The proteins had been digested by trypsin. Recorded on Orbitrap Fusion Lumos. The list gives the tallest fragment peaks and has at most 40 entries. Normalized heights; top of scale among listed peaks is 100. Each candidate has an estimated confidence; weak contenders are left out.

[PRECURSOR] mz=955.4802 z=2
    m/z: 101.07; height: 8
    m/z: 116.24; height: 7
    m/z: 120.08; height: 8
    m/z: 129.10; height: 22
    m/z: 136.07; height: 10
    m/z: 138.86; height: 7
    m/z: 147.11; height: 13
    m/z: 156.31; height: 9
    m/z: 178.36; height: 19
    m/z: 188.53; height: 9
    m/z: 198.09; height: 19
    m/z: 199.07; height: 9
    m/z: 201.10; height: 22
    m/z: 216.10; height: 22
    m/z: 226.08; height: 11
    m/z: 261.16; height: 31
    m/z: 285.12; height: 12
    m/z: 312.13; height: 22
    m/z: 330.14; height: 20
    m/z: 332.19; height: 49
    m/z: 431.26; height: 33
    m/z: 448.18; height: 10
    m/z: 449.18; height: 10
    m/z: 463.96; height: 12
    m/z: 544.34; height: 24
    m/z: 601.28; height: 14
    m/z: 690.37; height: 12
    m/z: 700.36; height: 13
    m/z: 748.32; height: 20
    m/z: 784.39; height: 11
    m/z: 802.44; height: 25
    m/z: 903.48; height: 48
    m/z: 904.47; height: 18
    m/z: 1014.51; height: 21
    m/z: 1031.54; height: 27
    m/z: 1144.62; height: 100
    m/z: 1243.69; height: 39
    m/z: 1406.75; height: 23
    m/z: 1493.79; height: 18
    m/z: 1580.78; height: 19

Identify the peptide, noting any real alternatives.
1. GGSQSSYVLQTEELVANK 99%

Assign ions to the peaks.
y10 = 1144.62, y3 = 332.19, y8 = 903.48, y11 = 1243.69, y4 = 431.26, y2 = 261.16, y9 = 1031.54, y7 = 802.44, y5 = 544.34, y12 = 1406.75, y1-H2O = 129.10, internal SQ = 216.10, b4-H2O = 312.13, y9-NH3 = 1014.51, b8-H2O = 748.32, b4 = 330.14, internal SQ-H2O = 198.09, y13 = 1493.79, y1 = 147.11, immonium Y = 136.07, immonium Q = 101.07

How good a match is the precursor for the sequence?
The deviation from the calculated m/z of 955.4787 is +1.5 ppm.

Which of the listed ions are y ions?
y1, y2, y3, y4, y5, y7, y8, y9, y10, y11, y12 and y13.